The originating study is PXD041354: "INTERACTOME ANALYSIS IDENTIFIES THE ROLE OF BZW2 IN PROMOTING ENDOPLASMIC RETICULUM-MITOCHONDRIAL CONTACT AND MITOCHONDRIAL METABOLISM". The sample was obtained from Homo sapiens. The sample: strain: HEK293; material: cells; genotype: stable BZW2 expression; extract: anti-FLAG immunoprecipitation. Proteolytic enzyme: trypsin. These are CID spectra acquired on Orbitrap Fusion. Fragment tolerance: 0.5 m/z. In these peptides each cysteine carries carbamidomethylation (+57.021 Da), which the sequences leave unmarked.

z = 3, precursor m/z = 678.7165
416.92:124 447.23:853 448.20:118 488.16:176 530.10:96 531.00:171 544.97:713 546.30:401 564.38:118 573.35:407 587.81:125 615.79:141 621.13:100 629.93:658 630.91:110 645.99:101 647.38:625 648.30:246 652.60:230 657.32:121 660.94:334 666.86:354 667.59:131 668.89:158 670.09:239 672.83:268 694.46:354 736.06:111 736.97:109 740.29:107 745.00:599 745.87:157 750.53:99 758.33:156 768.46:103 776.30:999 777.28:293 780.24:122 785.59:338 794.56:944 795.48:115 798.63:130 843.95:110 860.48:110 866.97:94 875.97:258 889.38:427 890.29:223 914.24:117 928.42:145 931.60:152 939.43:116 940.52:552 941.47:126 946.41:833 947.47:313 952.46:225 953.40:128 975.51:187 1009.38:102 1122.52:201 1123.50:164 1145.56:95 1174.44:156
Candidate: VLK(+8.01)PLDSVDLGLETVYEK(+8.01) - 99%
Mods: a heavy SILAC label on K3 and a heavy SILAC label on K18 | Formula: C80[13C]12H152N16[15N]4O30 | Organism: Homo sapiens | Measured neutral mass: 2033.128 Da
Interpreted peaks: 447.23 y3, 448.20 y3 13C, 488.16 b9 2+, 544.97 b10 2+, 546.30 y4, 573.35 b11 2+, 587.81 y10 2+, 629.93 b12 2+, 647.38 y5, 648.30 y5 13C, 657.32 b6-NH3, 694.46 b13 2+, 736.06 b14-H2O 2+, 745.00 b14 2+, 758.33 y6-H2O, 776.30 y6, 777.28 y6 13C, 785.59 b15-H2O 2+, 794.56 b15 2+, 860.48 b8, 866.97 b16-H2O 2+, 875.97 b16 2+, 889.38 y7, 890.29 y7 13C, 928.42 y8-H2O, 931.60 b17-H2O 2+, 940.52 b17 2+, 946.41 y8, 947.47 y8 13C, 975.51 b9, 1145.56 b11